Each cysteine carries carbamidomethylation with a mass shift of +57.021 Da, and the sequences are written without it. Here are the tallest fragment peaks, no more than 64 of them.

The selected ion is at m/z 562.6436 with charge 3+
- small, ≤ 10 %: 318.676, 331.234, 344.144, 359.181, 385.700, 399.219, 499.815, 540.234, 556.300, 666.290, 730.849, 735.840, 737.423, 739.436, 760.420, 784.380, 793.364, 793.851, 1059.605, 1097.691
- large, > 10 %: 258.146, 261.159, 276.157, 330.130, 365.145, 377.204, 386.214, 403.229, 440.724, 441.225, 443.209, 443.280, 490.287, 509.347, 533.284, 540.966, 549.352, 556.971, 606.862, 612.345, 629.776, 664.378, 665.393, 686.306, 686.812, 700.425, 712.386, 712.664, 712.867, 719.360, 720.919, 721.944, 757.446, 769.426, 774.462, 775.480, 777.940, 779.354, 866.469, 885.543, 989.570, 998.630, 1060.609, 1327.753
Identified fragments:
276.16  y(2)
377.20  y(3)
490.29  y(4)
700.43  y(6)
757.45  y(7)
885.54  y(8)
443.28  y(8)^2
998.63  y(9)
499.82  y(9)^2
1097.69  y(10)
549.35  y(10)^2
606.86  y(11)^2
1327.75  y(12)
664.38  y(12)^2
720.92  y(13)^2
777.94  y(14)^2
359.18  b(3)
258.15  y(2)-H2O
739.44  y(7)-H2O
769.43  y(14)-NH3^2
556.97  parent-NH3^3
330.13  internal-N(deam)DV
344.14  internal-LN(deam)D
Interpretation: MNLN(deam)DVIKGPLITEK
ID confidence: confident
Formula: C74H128N18O24S
Mass error: +1.2 ppm
Matched intensity: 59%
Organism: Myxococcus xanthus
Precursor neutral mass: 1684.909 Da

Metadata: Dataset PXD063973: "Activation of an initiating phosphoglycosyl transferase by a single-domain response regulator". Source organism: Myxococcus xanthus DK 1622. Sample details: strain: DK1622 background; material: cells. Protease used: trypsin. Instrument: Orbitrap Exploris 480, HCD.